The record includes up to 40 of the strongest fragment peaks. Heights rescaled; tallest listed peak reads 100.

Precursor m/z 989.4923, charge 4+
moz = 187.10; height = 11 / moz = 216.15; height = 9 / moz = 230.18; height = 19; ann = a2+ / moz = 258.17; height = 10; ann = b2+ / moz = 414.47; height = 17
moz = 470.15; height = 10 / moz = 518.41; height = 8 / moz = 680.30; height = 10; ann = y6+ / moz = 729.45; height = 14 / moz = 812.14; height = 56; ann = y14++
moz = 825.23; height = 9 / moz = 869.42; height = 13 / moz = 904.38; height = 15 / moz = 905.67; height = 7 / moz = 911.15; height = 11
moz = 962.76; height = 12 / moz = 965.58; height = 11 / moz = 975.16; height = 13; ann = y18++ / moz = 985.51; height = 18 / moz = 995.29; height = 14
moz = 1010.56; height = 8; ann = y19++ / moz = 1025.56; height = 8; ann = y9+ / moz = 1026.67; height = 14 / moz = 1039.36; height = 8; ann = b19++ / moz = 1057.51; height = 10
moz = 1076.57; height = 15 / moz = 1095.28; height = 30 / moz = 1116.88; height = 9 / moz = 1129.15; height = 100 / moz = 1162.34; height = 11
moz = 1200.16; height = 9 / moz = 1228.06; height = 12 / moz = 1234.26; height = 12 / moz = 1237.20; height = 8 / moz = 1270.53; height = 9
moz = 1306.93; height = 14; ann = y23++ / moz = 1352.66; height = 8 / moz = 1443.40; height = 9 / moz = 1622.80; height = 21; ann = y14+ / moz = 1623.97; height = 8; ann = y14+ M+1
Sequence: AWTNVTGGWVGITDKYWAAAAIPEQDKPFTGAFTER
Reliability: 90%
Also possible: none
Mods: none
Matched intensity: 29%
Source protein: Membrane protein insertase YidC (yidC, A9W590)
Organism: Methylorubrum extorquens
Observed mass: 3953.940 Da

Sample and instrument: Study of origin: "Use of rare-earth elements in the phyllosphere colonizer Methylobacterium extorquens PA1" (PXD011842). Sample organism: Methylorubrum extorquens PA1. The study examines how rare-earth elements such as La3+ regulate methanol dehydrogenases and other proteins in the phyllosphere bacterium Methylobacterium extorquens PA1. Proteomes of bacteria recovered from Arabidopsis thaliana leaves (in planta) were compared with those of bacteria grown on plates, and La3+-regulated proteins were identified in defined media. Recorded for this sample: strain: PA1; material: bacterial cells. Digestion: trypsin. Fragment spectra were generated by HCD and measured on Orbitrap Fusion. Fragments were measured at unit resolution, so match them within 0.5 m/z.